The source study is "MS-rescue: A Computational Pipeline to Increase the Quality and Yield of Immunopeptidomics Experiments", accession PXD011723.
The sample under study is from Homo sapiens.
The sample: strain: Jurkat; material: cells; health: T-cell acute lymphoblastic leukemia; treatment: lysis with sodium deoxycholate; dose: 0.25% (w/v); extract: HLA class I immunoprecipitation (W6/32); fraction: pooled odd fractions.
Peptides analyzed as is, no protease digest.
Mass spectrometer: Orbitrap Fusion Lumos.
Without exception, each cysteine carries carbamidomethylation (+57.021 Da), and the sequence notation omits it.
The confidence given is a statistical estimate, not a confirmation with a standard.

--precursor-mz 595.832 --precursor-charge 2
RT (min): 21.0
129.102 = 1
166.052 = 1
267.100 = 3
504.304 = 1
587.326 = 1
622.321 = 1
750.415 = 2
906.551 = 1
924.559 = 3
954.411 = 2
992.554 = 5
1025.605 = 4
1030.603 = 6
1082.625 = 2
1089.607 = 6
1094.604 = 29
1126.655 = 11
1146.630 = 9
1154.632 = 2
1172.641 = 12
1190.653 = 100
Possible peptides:
- TPNKKNKITM(+15.99), probability 90%
Modified residues: oxidation on M10; Calculated monoisotopic mass: 1189.6489 Da; Intensity explained: 63%; Backbone bonds with an ion: 6 of 9; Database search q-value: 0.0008; Taxon: Homo sapiens; Neutral mass: 1189.649 Da; Residues the ladder does not order: N3-K4, N6-I8
Annotation:
- y1, 166.052
- y2, 267.100
- b9-H2O²⁺, 504.304
- y5, 622.321
- y6, 750.415
- b8-H2O, 906.551
- b8, 924.559
- y8, 992.554
- b9, 1025.605
- y9, 1089.607
- p, 1190.653